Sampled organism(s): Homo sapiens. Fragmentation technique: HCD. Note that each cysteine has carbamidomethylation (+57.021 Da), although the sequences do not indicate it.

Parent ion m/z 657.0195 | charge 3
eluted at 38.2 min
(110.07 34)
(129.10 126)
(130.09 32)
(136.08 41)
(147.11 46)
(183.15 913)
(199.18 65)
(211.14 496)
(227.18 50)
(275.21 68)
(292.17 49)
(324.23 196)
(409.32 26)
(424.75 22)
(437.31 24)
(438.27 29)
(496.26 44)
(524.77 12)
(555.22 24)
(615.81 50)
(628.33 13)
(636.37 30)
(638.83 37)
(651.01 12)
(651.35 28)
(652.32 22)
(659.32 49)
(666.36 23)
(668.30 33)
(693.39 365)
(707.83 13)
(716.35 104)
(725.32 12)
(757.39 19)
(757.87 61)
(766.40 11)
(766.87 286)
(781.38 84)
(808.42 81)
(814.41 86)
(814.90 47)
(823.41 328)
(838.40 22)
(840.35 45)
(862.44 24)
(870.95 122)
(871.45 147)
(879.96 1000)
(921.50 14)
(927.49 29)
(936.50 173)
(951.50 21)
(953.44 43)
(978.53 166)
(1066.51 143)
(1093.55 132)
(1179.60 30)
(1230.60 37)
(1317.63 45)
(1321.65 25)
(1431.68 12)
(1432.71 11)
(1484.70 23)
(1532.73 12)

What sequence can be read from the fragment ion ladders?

Precursor m/z = 657.0195, charge = 3+, neutral mass = 1968.037 Da.

With water plus a proton (19.018) as the starting point, the y ladder from the C-terminus reads:
y1 147.11: +128.09 = K
y2 275.21: +128.10 = K
y3 438.27: +163.06 = Y
y5 636.37: +198.10 = possibly P + T
y6 693.39: +57.02 = G
y7 808.42: +115.03 = D
y8 921.50: +113.08 = L/I
y9 978.53: +57.03 = G
y10 1093.55: +115.02 = D
y11 1230.60: +137.05 = H
y12 1317.63: +87.03 = S
y13 1431.68: +114.05 = N
y14 1532.73: +101.05 = T
Last y ion to whole peptide (MH+): 436.31 = an unread stretch

b series, read from the N-terminus, starting from a proton (1.007):
b2 211.14: +210.13 = possibly L/I + P
b3 324.23: +113.09 = L/I
b4 437.31: +113.08 = L/I

Reading, N- to C-terminus: [gap 210.13]LLTNSHDGLDG[gap 198.10]YKK (unresolved stretches are given as masses). Each L may be isoleucine.

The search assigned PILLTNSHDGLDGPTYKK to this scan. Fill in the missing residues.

210.13: PI, 210.137 by calculation
198.10: PT, 198.100 by calculation
Total: 1968.032 Da calculated, 1968.037 Da from the precursor.

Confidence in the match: 0.99
Peak assignments: imm(H) (110.07) | y_1-H2O (129.10) | y_1-NH3 (130.09) | imm(Y) (136.08) | y_1 (147.11) | a_2 (183.15) | int(IL-CO) (199.18) | b_2 (211.14) | int(IL) (227.18) | y_2 (275.21) | int(YK) (292.17) | b_3 (324.23) | a_4 (409.32) | b_4 (437.31) | y_3 (438.27) | b_9²⁺ (496.26) | b_10²⁺ (524.77) | y_11²⁺ (615.81) | y_5 (636.37) | b_12²⁺ (638.83) | precursor-H2O³⁺ (651.01) | precursor-NH3³⁺ (651.35) | y_12²⁺ (659.32) | y_6 (693.39) | y_13-NH3²⁺ (707.83) | y_13²⁺ (716.35) | b_15-H2O²⁺ (757.39) | b_15²⁺ (766.40) | y_14²⁺ (766.87) | y_7 (808.42) | y_15-H2O²⁺ (814.41) | y_15-NH3²⁺ (814.90) | y_15²⁺ (823.41) | y_16-H2O²⁺ (870.95) | y_16-NH3²⁺ (871.45) | y_16²⁺ (879.96) | y_8 (921.50) | y_17-H2O²⁺ (927.49) | y_17²⁺ (936.50) | y_9 (978.53) | y_10 (1093.55) | y_11 (1230.60) | y_12 (1317.63) | y_13 (1431.68) | y_14 (1532.73)